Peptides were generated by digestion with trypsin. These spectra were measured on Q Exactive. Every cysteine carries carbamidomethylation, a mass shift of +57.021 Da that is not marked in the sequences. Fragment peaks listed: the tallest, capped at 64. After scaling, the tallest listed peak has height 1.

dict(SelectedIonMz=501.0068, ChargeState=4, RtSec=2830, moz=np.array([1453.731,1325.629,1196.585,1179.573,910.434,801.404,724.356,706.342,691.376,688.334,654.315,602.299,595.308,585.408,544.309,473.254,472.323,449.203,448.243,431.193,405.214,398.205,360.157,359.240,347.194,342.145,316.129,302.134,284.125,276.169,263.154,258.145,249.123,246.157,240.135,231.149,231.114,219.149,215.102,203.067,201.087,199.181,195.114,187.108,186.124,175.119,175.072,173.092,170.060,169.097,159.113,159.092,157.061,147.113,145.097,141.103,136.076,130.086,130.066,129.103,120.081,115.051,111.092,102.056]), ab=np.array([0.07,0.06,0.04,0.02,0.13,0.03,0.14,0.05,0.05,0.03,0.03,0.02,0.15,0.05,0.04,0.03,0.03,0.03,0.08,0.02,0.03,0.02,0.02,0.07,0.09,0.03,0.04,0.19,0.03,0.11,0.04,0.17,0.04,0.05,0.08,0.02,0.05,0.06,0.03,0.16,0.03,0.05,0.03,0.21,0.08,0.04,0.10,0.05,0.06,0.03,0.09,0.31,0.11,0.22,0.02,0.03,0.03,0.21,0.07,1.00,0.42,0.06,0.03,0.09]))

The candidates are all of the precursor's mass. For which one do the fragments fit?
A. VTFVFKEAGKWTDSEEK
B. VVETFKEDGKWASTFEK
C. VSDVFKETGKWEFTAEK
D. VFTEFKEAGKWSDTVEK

Candidate C: VSDVFKETGKWEFTAEK. The b and y ions that match come to 1 for A, 1 for B, 11 for C and 1 for D.

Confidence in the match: 98%
Explained peaks: {"129.103": "y1-H2O", "120.081": "Imm-F", "159.092": "Imm-W", "147.113": "y1", "187.108": "b2", "130.086": "y1-NH3", "302.134": "b3", "258.145": "y2-H2O", "203.067": "SD internal", "595.308": "y5", "724.356": "y6", "910.434": "y7", "276.169": "FK internal", "175.072": "SD-CO internal", "102.056": "Imm-E", "159.113": "a2", "347.194": "y3", "448.243": "y4", "186.124": "GK internal", "130.066": "y2-NH3^2", "1453.731": "y12", "1325.629": "y11", "706.342": "y6-H2O", "173.092": "TA internal", "231.114": "FT-H2O internal", "316.129": "WE internal", "1196.585": "y10", "249.123": "FT internal", "169.097": "b2-H2O", "201.087": "AE internal", "449.203": "SDVF internal", "215.102": "DV internal", "473.254": "TGKW internal", "654.315": "y11-H2O^2", "405.214": "FKE internal", "284.125": "b3-H2O", "145.097": "TA-CO internal", "1179.573": "y10-NH3"}